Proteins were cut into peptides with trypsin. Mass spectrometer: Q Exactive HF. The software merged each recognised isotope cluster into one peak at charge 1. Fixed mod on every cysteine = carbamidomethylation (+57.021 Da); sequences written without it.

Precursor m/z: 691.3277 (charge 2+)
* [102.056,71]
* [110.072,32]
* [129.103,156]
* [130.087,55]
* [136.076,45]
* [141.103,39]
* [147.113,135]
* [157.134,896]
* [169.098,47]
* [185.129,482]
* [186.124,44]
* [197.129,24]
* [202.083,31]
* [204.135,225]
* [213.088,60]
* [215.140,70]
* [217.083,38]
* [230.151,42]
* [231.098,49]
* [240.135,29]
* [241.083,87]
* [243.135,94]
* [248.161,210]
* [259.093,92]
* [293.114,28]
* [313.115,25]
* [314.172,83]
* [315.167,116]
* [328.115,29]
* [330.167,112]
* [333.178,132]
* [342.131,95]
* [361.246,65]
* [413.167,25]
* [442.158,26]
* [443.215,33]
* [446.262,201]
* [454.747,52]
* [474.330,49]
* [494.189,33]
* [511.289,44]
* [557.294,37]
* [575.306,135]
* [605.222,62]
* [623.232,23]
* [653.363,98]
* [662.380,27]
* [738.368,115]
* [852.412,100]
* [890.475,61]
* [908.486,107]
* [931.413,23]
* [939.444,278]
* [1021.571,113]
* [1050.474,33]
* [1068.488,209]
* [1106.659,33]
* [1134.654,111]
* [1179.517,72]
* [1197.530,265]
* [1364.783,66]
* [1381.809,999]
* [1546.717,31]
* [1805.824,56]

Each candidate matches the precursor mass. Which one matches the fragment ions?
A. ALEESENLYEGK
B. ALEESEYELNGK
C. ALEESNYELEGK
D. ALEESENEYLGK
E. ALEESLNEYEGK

C
A count of matched b and y ions gives 10 for A, 9 for B, 13 for C, 9 for D and 10 for E.

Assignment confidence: secure
What each peak is:
102.056 → imm(E)
129.103 → y1-H2O
130.087 → y1-NH3
136.076 → imm(Y)
147.113 → y1
157.134 → a2
185.129 → b2
186.124 → y2-H2O
202.083 → int(SN)
204.135 → y2
215.140 → int(LE-CO)
217.083 → int(ES)
231.098 → int(EE-CO)
241.083 → int(EE-H2O)
243.135 → int(LE)
259.093 → int(EE)
293.114 → int(YE)
314.172 → b3
315.167 → y3-H2O
333.178 → y3
443.215 → b4
446.262 → y4
494.189 → int(ESNY)
557.294 → y5-H2O
575.306 → y5
738.368 → y6
852.412 → y7
939.444 → y8
1050.474 → y9-H2O
1068.488 → y9
1179.517 → y10-H2O
1197.530 → y10